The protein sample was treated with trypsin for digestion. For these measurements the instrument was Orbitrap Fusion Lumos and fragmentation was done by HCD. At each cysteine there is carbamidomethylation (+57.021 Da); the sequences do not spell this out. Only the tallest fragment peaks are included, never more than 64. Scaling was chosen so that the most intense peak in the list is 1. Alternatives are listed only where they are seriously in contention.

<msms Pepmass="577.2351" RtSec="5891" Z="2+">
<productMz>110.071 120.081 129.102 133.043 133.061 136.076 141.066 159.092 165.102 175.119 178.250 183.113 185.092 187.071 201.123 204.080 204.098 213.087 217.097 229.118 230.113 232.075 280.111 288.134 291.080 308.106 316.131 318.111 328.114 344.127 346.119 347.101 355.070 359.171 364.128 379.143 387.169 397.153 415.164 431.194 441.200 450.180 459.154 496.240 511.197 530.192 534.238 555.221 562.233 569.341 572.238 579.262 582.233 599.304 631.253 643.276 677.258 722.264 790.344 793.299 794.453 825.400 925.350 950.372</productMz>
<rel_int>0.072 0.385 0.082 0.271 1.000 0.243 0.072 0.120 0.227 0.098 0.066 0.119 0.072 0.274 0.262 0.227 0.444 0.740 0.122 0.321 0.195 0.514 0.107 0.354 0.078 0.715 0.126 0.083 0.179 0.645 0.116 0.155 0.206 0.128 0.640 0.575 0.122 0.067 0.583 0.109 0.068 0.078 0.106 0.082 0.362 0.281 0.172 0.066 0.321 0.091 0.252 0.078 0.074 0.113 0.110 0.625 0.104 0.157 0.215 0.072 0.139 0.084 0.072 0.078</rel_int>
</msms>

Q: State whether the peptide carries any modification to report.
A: No, none.

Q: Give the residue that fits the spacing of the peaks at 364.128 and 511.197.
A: The interval measures 147.069 and matches phenylalanine (F), residue mass 147.068.

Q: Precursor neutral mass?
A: First m/z − 1.00728, then × 2: 1152.456 Da.

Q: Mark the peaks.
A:
m/z 133.061: y1 +N
m/z 204.098: y2 +A
m/z 364.128: y3 +C
m/z 511.197: y4 +F
m/z 582.233: y5 +A
m/z 925.350: y8 +PDM
m/z 229.118: b2 +LD
m/z 441.200: b4 +PD
m/z 572.238: b5 +M
m/z 643.276: b6 +A
m/z 790.344: b7 +F
m/z 950.372: b8 +C
m/z 187.071: y2-NH3
m/z 346.119: y3-H2O
m/z 347.101: y3-NH3
m/z 201.123: a2
m/z 318.111: internal DMA
m/z 328.114: internal DPD
m/z 344.127: internal PDM
m/z 379.143: internal AFC
m/z 415.164: internal PDMA
m/z 450.180: internal AFCA
m/z 459.154: internal DPDM
m/z 562.233: internal PDMAF
m/z 722.264: internal PDMAFC
m/z 120.081: immonium F
m/z 133.043: immonium C(cam)

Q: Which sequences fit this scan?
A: LDPDMAFCAN
Estimated probability: 99%
Alternative assignments: nothing close

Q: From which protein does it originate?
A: Procollagen-lysine,2-oxoglutarate 5-dioxygenase 1 (PLOD1, Q02809), residues 477 to 486.

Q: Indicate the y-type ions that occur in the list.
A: y1, y2, y3, y4, y5 and y8.

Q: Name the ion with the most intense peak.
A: The identity of the m/z 133.061 peak is y1: the last residue (N), charge 1+.

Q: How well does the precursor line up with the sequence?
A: m/z (calc) = 577.2363; error = -2.0 ppm.